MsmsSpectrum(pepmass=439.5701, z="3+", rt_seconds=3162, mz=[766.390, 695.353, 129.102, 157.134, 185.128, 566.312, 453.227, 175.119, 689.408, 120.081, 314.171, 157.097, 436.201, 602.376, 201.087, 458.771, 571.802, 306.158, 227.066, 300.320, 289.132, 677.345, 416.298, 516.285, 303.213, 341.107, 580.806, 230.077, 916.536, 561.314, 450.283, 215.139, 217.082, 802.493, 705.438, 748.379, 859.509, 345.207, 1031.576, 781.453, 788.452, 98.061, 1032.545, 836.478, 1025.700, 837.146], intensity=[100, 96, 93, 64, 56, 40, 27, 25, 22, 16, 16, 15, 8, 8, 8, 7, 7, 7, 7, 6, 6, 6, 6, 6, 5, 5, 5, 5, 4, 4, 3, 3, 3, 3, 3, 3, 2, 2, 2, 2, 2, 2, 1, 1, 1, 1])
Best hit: GVEDGGLSWLRK
Estimated confidence: very high
Modifications: none
Chemical formula: C58H93N17O18
Calculated monoisotopic mass: 1315.6884 Da
Matched intensity: 27%
From protein: CWF19-like protein 2 (Cwf19l2, Q8BG79)
Location: 220-231
Organism: Mus musculus
Precursor neutral mass: 1315.688 Da
Peak assignments:
| m/z | ion |
|---|---|
| 303.213 | y2 +RK |
| 416.298 | y3 +L |
| 602.376 | y4 +W |
| 689.408 | y5 +S |
| 345.207 | y5++ |
| 802.493 | y6 +L |
| 859.509 | y7 +G |
| 916.536 | y8 +G |
| 458.771 | y8++ |
| 516.285 | y9++ +D |
| 580.806 | y10++ +E |
| 157.097 | b2 +GV |
| 571.802 | y10-H2O++ |
| 129.102 | a2 |
| 230.077 | internal-DGG |
Another precursor seems to contribute: IAEIFMR, charge 2, m/z 440.24; its peaks: y1 175.119, b2 185.128, y2 306.158, b3 314.171, y3 453.227, y4 566.312, y5 695.353, y6 766.390

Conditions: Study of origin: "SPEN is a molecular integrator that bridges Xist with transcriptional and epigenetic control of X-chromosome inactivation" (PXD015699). The biological material was derived from Mus musculus. Sample conditions: material: nuclear extract; extract: GFP-trap immunoprecipitate. The protease used was trypsin. Which instrument and fragmentation? Q Exactive HF-X and HCD.